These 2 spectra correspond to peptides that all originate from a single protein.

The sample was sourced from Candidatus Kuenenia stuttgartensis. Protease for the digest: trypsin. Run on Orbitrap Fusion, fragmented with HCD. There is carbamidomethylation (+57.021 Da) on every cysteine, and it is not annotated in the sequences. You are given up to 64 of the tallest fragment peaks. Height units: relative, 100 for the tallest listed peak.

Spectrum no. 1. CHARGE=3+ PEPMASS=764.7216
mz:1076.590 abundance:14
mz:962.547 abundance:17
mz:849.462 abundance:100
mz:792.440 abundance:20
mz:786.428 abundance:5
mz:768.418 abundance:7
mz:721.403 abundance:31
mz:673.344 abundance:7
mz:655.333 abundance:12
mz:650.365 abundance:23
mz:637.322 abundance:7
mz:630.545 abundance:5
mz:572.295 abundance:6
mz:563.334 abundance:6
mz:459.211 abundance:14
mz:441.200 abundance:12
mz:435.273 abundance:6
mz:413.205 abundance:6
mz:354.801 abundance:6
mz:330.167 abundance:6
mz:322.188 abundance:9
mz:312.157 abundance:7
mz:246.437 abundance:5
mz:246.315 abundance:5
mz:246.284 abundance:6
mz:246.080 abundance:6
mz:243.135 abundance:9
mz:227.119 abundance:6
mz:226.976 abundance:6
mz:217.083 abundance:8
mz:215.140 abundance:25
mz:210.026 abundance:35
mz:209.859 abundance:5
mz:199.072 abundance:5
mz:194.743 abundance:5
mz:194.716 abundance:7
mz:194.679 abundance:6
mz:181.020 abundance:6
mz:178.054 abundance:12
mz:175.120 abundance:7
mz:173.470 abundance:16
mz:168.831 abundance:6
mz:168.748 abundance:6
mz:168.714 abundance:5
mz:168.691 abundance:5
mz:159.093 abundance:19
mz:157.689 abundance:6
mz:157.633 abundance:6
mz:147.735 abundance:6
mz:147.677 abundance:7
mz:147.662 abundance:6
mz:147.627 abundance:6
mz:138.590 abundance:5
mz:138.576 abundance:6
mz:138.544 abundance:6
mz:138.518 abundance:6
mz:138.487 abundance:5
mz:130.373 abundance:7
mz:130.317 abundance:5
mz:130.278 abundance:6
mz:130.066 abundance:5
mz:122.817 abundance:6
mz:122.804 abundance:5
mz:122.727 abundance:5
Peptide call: EISEITIEDWNLGAASQIFR [0.99]
Ions assigned:
159.093 → imm. W
175.120 → y1
199.072 → SE-H2O internal
215.140 → a2
217.083 → SE internal
243.135 → b2
312.157 → b3-H2O
322.188 → y2
330.167 → b3
435.273 → y3
441.200 → b4-H2O
459.211 → b4
563.334 → y4
572.295 → b5
650.365 → y5
655.333 → b6-H2O
673.344 → b6
721.403 → y6
768.418 → b7-H2O
786.428 → b7
792.440 → y7
849.462 → y8
962.547 → y9
1076.590 → y10

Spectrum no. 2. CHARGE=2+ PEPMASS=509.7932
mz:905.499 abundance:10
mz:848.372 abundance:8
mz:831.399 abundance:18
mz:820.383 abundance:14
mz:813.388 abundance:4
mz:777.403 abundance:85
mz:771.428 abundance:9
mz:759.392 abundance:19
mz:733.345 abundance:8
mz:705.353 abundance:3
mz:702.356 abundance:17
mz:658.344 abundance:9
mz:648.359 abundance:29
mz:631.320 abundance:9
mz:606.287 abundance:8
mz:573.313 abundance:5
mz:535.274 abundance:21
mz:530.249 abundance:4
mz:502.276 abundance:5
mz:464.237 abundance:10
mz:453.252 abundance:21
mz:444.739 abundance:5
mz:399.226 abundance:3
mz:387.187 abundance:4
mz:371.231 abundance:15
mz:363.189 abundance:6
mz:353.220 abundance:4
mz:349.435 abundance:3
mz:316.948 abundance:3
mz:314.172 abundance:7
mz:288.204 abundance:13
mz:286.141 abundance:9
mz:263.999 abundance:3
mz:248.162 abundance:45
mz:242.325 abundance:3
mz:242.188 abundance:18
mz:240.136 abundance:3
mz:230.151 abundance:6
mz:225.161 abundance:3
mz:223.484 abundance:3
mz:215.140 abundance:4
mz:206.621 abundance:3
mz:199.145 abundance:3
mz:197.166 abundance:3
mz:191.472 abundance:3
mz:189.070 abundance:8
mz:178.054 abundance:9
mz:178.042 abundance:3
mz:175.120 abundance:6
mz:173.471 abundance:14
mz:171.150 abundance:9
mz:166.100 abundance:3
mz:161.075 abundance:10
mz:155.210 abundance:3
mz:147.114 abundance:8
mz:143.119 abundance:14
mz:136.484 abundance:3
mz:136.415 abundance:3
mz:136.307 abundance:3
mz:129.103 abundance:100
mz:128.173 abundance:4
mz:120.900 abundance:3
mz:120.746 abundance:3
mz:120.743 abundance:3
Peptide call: LKEIATDTK [0.99]
Ions assigned:
129.103 → y1-H2O
147.114 → y1
225.161 → b2-NH3
230.151 → y2-H2O
242.188 → b2
248.162 → y2
314.172 → EIA internal
353.220 → b3-H2O
363.189 → y3
371.231 → b3
444.739 → y8-NH3++
453.252 → y8++
464.237 → y4
535.274 → y5
648.359 → y6
759.392 → y7-H2O
771.428 → b7
777.403 → y7
905.499 → y8

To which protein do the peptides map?
Methyl-accepting chemotaxis protein-like protein (mcp, Q1PXN8, Kuenenia stuttgartiensis).

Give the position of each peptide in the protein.
EISEITIEDWNLGAASQIFR (148-167), LKEIATDTK (438-446).

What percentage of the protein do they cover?
Residue count: 29 covered of 584 total (5%).